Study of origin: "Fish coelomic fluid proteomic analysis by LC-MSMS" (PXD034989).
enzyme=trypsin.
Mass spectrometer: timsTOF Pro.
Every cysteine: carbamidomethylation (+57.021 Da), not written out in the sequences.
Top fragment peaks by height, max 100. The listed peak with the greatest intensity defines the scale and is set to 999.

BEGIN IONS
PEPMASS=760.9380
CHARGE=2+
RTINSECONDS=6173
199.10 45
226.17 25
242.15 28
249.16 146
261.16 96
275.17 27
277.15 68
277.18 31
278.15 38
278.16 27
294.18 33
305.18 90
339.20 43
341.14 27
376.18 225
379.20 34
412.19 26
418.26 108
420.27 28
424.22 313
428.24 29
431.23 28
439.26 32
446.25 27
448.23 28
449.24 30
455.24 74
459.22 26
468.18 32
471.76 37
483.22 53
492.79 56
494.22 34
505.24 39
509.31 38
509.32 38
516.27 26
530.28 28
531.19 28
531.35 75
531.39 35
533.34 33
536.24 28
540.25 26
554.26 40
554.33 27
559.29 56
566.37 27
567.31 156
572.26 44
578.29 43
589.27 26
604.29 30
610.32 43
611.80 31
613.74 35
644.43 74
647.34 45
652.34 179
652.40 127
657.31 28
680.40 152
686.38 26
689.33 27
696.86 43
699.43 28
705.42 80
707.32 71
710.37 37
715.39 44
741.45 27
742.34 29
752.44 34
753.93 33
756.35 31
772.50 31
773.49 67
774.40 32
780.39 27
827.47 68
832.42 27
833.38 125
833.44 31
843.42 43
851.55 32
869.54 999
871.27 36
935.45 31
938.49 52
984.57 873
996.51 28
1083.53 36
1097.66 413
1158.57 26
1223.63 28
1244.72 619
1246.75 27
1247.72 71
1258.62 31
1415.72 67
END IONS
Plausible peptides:
  YIFIDPQIILSAK | 0.99
Mods: none
Elemental formula: C74H117N15O19
Calculated monoisotopic mass: 1519.8650 Da
Precursor mass error: -2.3 ppm
Explained intensity: 59%
Stretches of unproven order: Y1-I2, S11-K13
Peak labels: 242.15 (QI internal); 249.16 (a2); 261.16 (IF internal); 277.15 (b2); 305.18 (y3); 339.20 (PQI internal); 376.18 (FID internal); 418.26 (y4); 424.22 (b3); 492.79 (y9(2+)); 531.35 (y5); 644.43 (y6); 652.34 (b5); 652.40 (PQIILS internal); 772.50 (y7); 851.55 (y8-H2O); 869.54 (y8); 984.57 (y9); 1097.66 (y10); 1244.72 (y11)